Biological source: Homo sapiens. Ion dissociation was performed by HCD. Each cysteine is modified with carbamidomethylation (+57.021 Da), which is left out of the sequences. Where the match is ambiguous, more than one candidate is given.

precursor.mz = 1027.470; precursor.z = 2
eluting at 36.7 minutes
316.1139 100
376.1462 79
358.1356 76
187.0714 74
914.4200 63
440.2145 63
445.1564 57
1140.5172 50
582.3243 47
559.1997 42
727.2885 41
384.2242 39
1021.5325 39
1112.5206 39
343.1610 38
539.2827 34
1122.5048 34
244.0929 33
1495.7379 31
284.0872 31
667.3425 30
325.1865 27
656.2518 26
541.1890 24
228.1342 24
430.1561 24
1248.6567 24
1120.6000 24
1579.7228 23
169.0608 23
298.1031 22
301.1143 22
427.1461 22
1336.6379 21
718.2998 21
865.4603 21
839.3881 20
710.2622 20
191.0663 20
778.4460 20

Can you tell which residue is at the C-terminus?
G = glycine.

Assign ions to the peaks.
[(169.0608, "b2-H2O"), (187.0714, "b2"), (191.0663, "y2"), (228.1342, "int VQ"), (244.0929, "int EN"), (298.1031, "b3-H2O"), (301.1143, "int QGD"), (316.1139, "b3"), (325.1865, "int PVQ"), (343.1610, "int VQD"), (358.1356, "y4-H2O"), (376.1462, "y4"), (384.2242, "int PASK"), (427.1461, "b4-H2O"), (430.1561, "int GEEN"), (440.2145, "int PVQD"), (445.1564, "b4"), (539.2827, "int PVQDV"), (541.1890, "b5-H2O"), (559.1997, "b5"), (582.3243, "int PASKPT"), (656.2518, "b6"), (667.3425, "int PVQDVQ"), (710.2622, "b7-NH3"), (718.2998, "y7"), (727.2885, "b7"), (914.4200, "y9"), (1112.5206, "y11"), (1122.5048, "b11-H2O"), (1140.5172, "b11"), (1336.6379, "b13"), (1495.7379, "y15"), (1579.7228, "b15")]

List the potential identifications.
* (+42.01)-SGEENPASKPTPVQDVQGDG (confidence 99%)

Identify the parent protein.
Platelet-activating factor acetylhydrolase IB subunit alpha1 (PAFAH1B3, Q15102), residues 2 to 21.

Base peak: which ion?
Ion: b3. m/z: 316.1139. Corresponds to the first 3 residues (SGE), charge 1+.

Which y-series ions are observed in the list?
y2, y4, y7, y9, y11 and y15.